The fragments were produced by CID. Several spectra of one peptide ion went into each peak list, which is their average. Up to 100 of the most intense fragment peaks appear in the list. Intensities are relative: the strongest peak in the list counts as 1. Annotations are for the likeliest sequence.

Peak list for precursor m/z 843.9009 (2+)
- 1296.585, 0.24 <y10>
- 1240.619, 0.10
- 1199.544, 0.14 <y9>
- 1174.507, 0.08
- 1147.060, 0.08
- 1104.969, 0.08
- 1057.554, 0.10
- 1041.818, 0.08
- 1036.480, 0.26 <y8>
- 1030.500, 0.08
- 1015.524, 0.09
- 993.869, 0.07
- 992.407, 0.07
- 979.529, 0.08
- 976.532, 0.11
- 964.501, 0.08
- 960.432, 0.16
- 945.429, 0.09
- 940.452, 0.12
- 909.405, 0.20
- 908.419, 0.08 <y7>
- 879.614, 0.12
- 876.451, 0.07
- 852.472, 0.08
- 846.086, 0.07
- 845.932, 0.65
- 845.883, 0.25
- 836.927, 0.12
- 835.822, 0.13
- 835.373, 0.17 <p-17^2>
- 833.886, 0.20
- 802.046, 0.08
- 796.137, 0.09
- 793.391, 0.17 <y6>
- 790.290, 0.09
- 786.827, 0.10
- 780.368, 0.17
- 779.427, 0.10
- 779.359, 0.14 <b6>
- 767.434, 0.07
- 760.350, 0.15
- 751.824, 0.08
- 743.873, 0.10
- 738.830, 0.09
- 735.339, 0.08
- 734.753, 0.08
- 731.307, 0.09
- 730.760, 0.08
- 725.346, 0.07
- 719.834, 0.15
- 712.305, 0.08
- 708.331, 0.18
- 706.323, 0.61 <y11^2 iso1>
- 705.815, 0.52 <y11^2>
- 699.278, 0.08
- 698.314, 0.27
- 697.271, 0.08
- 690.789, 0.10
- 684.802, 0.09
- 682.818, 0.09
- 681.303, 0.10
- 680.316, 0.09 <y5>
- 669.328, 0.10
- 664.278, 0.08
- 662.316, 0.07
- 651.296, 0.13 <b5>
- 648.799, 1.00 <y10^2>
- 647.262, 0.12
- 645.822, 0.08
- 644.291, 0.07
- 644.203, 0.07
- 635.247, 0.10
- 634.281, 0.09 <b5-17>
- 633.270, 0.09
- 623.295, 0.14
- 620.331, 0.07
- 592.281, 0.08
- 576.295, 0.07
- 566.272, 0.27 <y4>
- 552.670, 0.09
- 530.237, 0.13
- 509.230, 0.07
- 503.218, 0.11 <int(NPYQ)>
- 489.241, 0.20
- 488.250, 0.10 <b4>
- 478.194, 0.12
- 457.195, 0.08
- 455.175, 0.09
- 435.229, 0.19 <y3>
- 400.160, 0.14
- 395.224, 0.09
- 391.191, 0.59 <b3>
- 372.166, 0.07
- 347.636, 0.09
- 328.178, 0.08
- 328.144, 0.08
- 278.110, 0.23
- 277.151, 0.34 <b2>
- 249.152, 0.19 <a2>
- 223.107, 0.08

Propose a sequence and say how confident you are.
LYNPYQDLNMPYR
Match probability: 0.99
Runners-up: n/a

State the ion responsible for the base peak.
What appears at m/z 648.799 is y10^2, namely the last 10 residues (PYQDLNMPYR), charge 2+.

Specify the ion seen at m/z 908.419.
The ion observed at m/z 908.419 is y7. It represents the last 7 residues (DLNMPYR), charge 1+.

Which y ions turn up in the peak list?
y3, y4, y5, y6, y7, y8, y9, y10 and y11.

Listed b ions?
b2, b3, b4, b5 and b6.